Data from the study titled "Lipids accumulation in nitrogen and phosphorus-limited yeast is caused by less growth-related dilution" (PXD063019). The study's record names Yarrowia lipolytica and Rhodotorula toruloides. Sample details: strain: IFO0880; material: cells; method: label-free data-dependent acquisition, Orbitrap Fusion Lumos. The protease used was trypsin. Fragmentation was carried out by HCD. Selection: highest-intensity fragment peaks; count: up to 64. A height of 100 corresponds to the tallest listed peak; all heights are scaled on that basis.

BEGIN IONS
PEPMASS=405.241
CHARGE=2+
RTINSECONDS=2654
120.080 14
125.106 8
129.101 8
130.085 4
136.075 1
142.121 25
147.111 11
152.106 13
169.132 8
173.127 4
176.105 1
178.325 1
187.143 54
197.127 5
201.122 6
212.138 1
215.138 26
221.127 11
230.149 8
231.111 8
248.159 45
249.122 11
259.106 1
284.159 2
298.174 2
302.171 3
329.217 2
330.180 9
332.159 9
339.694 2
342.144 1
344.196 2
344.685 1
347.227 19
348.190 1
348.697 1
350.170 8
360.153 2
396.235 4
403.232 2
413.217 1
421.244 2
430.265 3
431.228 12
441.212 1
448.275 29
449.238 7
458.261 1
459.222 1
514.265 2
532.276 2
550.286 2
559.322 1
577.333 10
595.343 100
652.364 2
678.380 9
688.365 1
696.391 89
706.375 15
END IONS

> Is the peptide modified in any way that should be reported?
No, nothing to report.

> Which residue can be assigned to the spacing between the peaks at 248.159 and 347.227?
The residue mass of valine (V) is 99.068, which matches the gap of 99.068.

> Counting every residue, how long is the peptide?
It contains 7 residues.

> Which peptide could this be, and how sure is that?
LTFTVTK 99%

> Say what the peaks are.
120.080 (Imm-F), 129.101 (y1-18), 130.085 (y1-17), 147.111 (y1), 173.127 (int. TV-28), 187.143 (a2), 197.127 (b2-18), 201.122 (int. TV), 215.138 (b2), 221.127 (int. TF-28), 230.149 (y2-18), 231.111 (int. TF-18), 248.159 (y2), 249.122 (int. TF), 284.159 (int. TVT-18), 298.174 (y5(2+)), 302.171 (int. TVT), 329.217 (y3-18), 330.180 (int. FTV-18), 332.159 (int. TFT-18), 339.694 (y6-18(2+)), 344.196 (b3-18), 347.227 (y3), 348.190 (int. FTV), 348.697 (y6(2+)), 350.170 (int. TFT), 396.235 (parent-18(2+)), 430.265 (y4-18), 448.275 (y4), 449.238 (int. TFTV), 577.333 (y5-18), 595.343 (y5), 678.380 (y6-18), 696.391 (y6)

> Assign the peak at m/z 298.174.
m/z: 298.174 | Ion: y5(2+) | Description: the last 5 residues (FTVTK), charge 2+